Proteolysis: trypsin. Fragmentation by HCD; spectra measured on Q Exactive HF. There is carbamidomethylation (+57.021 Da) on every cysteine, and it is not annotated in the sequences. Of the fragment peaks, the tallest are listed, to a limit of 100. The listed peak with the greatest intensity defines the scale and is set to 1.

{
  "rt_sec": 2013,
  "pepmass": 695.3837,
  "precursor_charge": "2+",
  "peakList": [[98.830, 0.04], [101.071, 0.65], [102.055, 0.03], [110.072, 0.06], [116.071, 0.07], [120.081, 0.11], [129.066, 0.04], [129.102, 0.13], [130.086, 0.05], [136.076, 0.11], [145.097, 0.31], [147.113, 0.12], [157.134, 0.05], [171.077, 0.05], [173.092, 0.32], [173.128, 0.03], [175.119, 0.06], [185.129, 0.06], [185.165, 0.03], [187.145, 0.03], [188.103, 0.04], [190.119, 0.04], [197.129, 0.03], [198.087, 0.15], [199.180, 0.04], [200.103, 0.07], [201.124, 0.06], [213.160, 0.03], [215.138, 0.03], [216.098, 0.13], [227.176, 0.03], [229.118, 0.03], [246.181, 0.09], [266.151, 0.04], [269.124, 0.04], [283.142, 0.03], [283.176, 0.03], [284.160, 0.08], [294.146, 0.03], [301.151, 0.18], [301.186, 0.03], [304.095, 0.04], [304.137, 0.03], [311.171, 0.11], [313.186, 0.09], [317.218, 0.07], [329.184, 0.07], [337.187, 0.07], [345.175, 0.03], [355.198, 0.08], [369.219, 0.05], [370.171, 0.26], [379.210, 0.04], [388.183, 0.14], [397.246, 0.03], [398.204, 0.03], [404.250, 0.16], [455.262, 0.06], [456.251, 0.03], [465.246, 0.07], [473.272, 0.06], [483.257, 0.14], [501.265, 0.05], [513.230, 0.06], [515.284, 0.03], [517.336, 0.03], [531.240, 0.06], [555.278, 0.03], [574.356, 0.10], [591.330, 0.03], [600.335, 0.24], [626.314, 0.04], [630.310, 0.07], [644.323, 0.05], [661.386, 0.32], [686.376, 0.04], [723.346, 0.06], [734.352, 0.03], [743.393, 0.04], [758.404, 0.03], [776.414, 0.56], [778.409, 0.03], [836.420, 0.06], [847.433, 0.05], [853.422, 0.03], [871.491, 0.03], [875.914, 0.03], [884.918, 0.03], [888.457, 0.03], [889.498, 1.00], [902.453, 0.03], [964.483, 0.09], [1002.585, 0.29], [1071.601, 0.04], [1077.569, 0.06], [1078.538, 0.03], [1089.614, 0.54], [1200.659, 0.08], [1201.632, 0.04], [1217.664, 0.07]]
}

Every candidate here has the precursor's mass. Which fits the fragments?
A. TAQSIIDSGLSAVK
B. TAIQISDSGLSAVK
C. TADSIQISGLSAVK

Which one? A, TAQSIIDSGLSAVK. The b and y ions that match come to 16 for A, 10 for B and 9 for C.

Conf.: firm, 99%
Identified fragments:
m/z 889.50: y9
m/z 101.07: imm(Q)
m/z 776.41: y8
m/z 1089.61: y11
m/z 661.39: y7
m/z 173.09: b2
m/z 145.10: a2
m/z 1002.59: y10
m/z 370.17: b4-H2O
m/z 600.34: y12-H2O^2
m/z 301.15: b3
m/z 404.25: y4
m/z 198.09: internal-QS-H2O
m/z 483.26: b5-H2O
m/z 388.18: b4
m/z 129.10: y1-H2O
m/z 216.10: internal-QS
m/z 147.11: y1
m/z 311.17: internal-QSI-H2O
m/z 574.36: y6
m/z 246.18: y2
m/z 317.22: y3
m/z 200.10: internal-AQ
m/z 1217.66: y12
m/z 329.18: internal-QSI
m/z 201.12: internal-SI
m/z 473.27: a5
m/z 130.09: y1-NH3
m/z 501.27: b5
m/z 1071.60: y11-H2O
m/z 199.18: internal-II-CO
m/z 188.10: internal-QS-CO
m/z 686.38: p-H2O^2
m/z 227.18: internal-II
m/z 758.40: y8-H2O
m/z 173.13: internal-SI-CO
m/z 229.12: internal-ID
m/z 517.34: y5
m/z 871.49: y9-H2O
m/z 283.14: b3-H2O
m/z 345.18: internal-SGLS